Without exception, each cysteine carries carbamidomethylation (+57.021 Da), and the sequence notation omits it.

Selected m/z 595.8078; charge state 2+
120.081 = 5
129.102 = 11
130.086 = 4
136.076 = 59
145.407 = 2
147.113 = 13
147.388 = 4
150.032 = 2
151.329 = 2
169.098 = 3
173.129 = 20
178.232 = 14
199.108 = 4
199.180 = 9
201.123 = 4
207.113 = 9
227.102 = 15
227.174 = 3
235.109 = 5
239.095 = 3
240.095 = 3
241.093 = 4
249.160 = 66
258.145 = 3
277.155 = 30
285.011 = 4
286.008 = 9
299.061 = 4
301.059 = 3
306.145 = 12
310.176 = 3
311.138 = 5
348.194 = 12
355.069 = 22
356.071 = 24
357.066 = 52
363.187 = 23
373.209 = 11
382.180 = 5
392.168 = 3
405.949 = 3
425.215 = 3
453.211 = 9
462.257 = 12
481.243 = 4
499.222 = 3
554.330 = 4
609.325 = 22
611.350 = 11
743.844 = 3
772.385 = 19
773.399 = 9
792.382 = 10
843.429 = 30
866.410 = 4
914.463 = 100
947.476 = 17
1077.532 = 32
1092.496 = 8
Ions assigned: 147.113 [y1 +K] | 363.187 [y3 +SE] | 462.257 [y4 +V] | 609.325 [y5 +F] | 772.385 [y6 +Y] | 843.429 [y7 +A] | 914.463 [y8 +A] | 1077.532 [y9 +Y] | 277.155 [b2 +LY] | 348.194 [b3 +A] | 129.102 [y1-18] | 130.086 [y1-17] | 258.145 [y2-18] | 249.160 [a2] | 207.113 [int. YA-28] | 235.109 [int. YA] | 306.145 [int. YAA] | 311.138 [int. YF] | 382.180 [int. AYF] | 453.211 [int. AAYF] | 481.243 [int. AYFV] | 120.081 [immonium F] | 136.076 [immonium Y]
Top candidate: LYAAYFVSEK
Match confidence: very high, 99%
Close rivals: none
Calculated monoisotopic mass: 1189.6019 Da
Explained intensity: 62%
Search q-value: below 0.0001
Protein match: Uncharacterized protein LOC113494796 (LOC113494796, A0A7E5VL84)
Protein's organism: Trichoplusia ni
Precursor neutral mass: 1189.601 Da

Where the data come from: Organisms in this study: Spodoptera frugiperda and Trichoplusia ni. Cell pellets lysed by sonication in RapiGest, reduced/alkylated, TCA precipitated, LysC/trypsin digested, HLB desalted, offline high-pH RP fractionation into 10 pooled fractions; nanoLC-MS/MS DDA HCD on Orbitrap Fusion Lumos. The sample: strain: High Five; material: cells; extract: tryptic peptides, high pH reversed-phase prefractionated; method: MaxQuant Andromeda peak list, HCD FTMS. Protease used: trypsin. The software merged each recognised isotope cluster into one peak at charge 1.